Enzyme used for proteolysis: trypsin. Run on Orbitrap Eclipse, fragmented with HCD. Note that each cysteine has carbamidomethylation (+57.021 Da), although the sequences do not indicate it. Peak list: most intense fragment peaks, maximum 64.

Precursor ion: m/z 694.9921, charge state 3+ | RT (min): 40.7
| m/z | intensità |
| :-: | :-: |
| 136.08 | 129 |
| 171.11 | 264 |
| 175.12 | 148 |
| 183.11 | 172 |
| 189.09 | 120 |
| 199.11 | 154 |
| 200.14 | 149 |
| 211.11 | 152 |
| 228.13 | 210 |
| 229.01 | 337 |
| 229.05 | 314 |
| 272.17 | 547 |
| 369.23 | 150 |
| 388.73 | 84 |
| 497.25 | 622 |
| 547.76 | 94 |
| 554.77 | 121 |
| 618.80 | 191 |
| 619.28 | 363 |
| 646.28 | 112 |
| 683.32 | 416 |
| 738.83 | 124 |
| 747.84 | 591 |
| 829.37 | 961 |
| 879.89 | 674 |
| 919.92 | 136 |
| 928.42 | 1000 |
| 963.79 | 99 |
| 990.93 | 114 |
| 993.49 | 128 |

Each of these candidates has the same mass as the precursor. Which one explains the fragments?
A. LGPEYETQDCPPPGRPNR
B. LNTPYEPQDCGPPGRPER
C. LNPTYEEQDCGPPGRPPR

Option C: LNPTYEEQDCGPPGRPPR.

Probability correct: 0.99
Marked peaks: 136.08 is imm(Y) | 171.11 is int. PT-CO | 175.12 is y1 | 199.11 is int. PT | 200.14 is a2 | 211.11 is b2-NH3 | 228.13 is b2 | 272.17 is y2 | 369.23 is y3 | 388.73 is y7++ | 497.25 is y9++ | 554.77 is y10++ | 618.80 is y11++ | 619.28 is y16+++ | 683.32 is y12++ | 738.83 is y13-H2O++ | 747.84 is y13++ | 829.37 is y14++ | 879.89 is y15++ | 919.92 is y16-NH3++ | 928.42 is y16++ | 993.49 is y9